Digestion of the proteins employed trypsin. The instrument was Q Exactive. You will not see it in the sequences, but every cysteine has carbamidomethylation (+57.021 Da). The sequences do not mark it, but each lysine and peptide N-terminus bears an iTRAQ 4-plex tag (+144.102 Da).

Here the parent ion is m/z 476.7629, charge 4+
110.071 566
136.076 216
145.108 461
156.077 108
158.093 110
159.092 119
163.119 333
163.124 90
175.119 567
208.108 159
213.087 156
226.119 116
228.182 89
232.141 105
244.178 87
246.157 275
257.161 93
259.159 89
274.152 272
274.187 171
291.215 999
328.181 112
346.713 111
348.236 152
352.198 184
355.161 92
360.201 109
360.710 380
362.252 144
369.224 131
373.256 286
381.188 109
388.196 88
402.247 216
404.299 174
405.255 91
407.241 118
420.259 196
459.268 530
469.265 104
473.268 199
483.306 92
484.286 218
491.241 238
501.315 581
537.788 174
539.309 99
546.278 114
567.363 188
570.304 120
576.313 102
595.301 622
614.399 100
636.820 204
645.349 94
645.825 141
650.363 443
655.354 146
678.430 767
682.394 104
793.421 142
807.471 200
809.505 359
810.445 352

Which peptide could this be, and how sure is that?
SESKPQEDTLQVVR, probability 0.99

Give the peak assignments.
intact tag 145.108; y1-NH3 158.093; y1 175.119; b1 232.141; y2-NH3 257.161; y2 274.187; b4-NH3²⁺ 352.198; int. PQE 355.161; b4²⁺ 360.710; y3 373.256; b6²⁺ 473.268; y4-H2O 483.306; y4-NH3 484.286; y4 501.315; b7²⁺ 537.788; b8²⁺ 595.301; y5 614.399; b9-H2O²⁺ 636.820; b9²⁺ 645.825

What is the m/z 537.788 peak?
m/z 537.788 = b7²⁺; the first 7 residues (SESKPQE), charge 2+.

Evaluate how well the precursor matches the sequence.
m/z (calc) = 476.7636; error = -1.5 ppm.

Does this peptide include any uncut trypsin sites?
No.

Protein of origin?
Testis-specific serine/threonine-protein kinase 1 (Tssk1b, Q61241), residues 324 to 337.